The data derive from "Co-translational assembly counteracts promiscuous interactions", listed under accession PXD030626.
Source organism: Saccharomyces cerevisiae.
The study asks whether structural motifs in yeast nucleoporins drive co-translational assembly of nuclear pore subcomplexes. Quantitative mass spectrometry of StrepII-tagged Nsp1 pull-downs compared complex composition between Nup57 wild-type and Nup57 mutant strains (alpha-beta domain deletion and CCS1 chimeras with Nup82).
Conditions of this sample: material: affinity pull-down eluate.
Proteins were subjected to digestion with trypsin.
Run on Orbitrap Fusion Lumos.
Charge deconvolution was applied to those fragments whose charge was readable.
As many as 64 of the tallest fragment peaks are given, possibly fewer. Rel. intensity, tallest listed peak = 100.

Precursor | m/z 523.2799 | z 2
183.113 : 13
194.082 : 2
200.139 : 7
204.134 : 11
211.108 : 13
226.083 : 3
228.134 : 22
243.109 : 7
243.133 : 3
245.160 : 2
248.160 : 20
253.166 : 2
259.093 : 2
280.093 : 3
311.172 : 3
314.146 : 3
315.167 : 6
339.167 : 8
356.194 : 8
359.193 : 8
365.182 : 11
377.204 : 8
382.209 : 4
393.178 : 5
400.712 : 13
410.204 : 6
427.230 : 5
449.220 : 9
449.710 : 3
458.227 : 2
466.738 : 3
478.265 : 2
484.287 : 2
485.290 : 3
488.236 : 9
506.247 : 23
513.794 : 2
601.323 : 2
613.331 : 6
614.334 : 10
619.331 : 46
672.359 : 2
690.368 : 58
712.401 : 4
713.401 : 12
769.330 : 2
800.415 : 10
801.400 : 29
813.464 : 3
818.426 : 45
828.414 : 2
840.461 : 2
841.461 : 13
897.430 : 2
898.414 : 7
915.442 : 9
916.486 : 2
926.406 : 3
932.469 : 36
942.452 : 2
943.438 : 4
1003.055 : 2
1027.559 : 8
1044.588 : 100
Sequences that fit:
#1 LNQALEETK - secure, 99%
Molecular formula: C44H76N12O17
Theoretical neutral mass: 1044.5451 Da
Precursor error: +0.1 ppm
Bonds covered: 7 of 8
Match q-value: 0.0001
Protein: Urea amidolyase (DUR1,2, P32528)
Measured neutral mass: 1044.545 Da
What each peak is: y6 (690.368); y5 (619.331); y7 (818.426); y8 (932.469); y7-NH3 (801.400); y4 (506.247); b2 (228.134); y2 (248.160); y7-H2O^2 (400.712); b2-NH3 (211.108); y7-H2O (800.415); y8-NH3 (915.442); y4-H2O (488.236); y3-H2O (359.193); b3 (356.194); y3 (377.204); b3-NH3 (339.167); internal-NQ (243.109); a2 (200.139); b4-NH3 (410.204); b4 (427.230); y8^2 (466.738); internal-NQA (314.146); internal-LE (243.133); internal-EE (259.093); y6-H2O (672.359); y8-NH3^2 (458.227); y5-H2O (601.323)